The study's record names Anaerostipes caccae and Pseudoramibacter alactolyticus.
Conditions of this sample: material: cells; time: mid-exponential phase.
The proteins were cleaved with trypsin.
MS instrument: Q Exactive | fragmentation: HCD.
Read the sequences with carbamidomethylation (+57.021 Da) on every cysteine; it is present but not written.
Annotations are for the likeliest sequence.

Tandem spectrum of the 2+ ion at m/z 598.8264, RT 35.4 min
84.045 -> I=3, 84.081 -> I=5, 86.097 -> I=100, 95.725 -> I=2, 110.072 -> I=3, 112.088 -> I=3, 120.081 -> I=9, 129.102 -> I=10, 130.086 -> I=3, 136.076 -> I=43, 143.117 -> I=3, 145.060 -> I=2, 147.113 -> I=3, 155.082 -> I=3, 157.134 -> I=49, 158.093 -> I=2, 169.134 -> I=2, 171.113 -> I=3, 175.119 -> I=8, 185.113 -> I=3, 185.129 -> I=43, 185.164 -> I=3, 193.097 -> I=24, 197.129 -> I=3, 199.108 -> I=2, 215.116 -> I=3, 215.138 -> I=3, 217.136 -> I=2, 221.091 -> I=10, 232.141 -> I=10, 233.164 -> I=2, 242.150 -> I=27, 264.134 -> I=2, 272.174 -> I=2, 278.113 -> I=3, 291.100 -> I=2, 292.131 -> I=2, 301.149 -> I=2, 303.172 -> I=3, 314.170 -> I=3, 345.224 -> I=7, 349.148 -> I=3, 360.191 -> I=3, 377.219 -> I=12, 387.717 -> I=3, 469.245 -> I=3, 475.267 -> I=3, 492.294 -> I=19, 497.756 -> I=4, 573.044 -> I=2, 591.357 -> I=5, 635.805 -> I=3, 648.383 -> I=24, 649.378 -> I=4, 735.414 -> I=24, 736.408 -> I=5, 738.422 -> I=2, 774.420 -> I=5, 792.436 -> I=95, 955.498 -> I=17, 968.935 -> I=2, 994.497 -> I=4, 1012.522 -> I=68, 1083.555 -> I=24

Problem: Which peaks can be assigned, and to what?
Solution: y1 175.119, y2 232.141, y3 345.224, y4 492.294, y5 591.357, y6 648.383, y7 735.414, y8 792.436, y9 955.498, y10 1012.522, y11 1083.555, b2 185.129, b3 242.150, y1-NH3 158.093, y2-NH3 215.116, y4-NH3 475.267, y8-H2O 774.420, y8-H2O++ 387.717, y9-H2O++ 469.245, y10-H2O++ 497.756, a2 157.134, LG-CO internal 143.117, GS internal 145.060, LG internal 171.113, GY-CO internal 193.097, GY internal 221.091, GYG internal 278.113, AGY internal 292.131, GSGV internal 301.149, AGYG internal 349.148, immonium L/I 86.097, immonium R-NH3 112.088, immonium F 120.081, immonium Y 136.076

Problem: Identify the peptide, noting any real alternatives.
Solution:
1. LAGYGSGVFLGR [near certain]

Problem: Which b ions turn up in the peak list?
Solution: b2 and b3.

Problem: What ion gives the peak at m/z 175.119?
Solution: The signal at m/z 175.119 corresponds to y1, namely the last residue (R), charge 1+.

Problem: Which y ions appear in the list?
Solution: y1, y2, y3, y4, y5, y6, y7, y8, y9, y10 and y11.